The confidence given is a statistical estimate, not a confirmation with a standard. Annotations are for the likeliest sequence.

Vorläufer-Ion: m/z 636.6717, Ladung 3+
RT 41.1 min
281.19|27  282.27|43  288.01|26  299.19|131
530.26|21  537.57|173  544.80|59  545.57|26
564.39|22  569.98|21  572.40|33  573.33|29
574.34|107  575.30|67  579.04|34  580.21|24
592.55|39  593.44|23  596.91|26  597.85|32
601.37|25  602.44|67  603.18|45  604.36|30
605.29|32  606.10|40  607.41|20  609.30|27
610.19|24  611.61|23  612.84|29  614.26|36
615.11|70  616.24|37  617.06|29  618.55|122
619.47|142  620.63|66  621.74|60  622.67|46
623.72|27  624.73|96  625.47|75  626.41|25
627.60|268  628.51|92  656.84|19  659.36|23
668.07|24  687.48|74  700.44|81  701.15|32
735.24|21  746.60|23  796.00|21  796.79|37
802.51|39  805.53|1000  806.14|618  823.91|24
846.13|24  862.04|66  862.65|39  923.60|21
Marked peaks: 574.34 y5; 687.48 y6 +L; 802.51 y7 +D; 700.44 y13^2; 805.53 y15^2 +PI; 537.57 y15^3; 299.19 b3 +QGI
Proposed sequence: QGIPISRPAADDLPNTSR, high
Modified residues: none | Precursor mass error: +3.8 ppm | Share of listed intensity explained: 34%

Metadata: organism=Magallana gigas. The sample: material: gill mitochondria. Enzymatic digestion was performed using trypsin. MS/MS fragmentation: CID. Expect fragment mass errors of up to 0.5 m/z.